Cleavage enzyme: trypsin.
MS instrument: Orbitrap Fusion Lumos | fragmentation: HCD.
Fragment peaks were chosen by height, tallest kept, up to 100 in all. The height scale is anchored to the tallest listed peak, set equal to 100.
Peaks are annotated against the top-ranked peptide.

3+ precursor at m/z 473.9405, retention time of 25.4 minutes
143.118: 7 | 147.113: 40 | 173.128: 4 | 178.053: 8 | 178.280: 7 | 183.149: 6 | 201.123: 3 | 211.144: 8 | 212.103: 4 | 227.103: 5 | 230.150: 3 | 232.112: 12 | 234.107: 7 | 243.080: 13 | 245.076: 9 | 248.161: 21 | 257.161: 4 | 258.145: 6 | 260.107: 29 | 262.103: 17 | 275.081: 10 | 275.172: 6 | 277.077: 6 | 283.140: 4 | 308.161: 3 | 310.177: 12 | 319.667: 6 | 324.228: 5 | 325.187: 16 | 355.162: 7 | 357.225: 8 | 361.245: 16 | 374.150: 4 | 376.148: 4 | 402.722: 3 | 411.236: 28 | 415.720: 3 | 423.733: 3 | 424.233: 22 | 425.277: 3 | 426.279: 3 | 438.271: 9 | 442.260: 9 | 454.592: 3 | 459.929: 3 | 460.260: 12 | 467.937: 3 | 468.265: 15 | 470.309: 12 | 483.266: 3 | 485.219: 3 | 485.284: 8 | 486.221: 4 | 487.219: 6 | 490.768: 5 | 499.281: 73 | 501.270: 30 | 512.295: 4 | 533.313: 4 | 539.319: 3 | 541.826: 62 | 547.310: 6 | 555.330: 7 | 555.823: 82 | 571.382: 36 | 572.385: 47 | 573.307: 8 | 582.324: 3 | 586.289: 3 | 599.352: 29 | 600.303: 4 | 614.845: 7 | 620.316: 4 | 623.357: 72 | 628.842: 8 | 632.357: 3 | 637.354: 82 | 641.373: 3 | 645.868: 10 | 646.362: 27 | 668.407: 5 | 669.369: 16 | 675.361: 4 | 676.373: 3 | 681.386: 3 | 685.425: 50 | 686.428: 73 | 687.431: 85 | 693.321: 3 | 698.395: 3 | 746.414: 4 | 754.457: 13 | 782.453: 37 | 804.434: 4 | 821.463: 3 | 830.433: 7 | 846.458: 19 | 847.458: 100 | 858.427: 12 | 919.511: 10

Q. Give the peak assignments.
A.
| m/z | ion |
|---|---|
| 147.113 | y1 |
| 310.177 | y2 |
| 821.463 | y6 |
| 411.236 | y6 2+ |
| 632.357 | y10 2+ |
| 357.225 | b3 |
| 470.309 | b4 |
| 599.352 | b5 |
| 442.260 | b7 2+ |
| 499.281 | b8 2+ |
| 555.823 | b9 2+ |
| 637.354 | b10 2+ |
| 676.373 | y5-NH3 |
| 804.434 | y6-NH3 |
| 402.722 | y6-NH3 2+ |
| 623.357 | y10-H2O 2+ |
| 582.324 | b5-NH3 |
| 490.768 | b8-NH3 2+ |
| 547.310 | b9-NH3 2+ |
| 628.842 | b10-NH3 2+ |
| 467.937 | p-H2O 3+ |
| 468.265 | p-NH3 3+ |
| 512.295 | QRNL internal |

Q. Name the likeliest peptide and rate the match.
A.
1. RLSLEQRNLYK - secure
Likely interfering peptide: VC[Carbamidomethyl]NPIITK [z=2] - y2 248.161, b2 260.107, y3 361.245, b3 374.150, y5 571.382, y6 685.425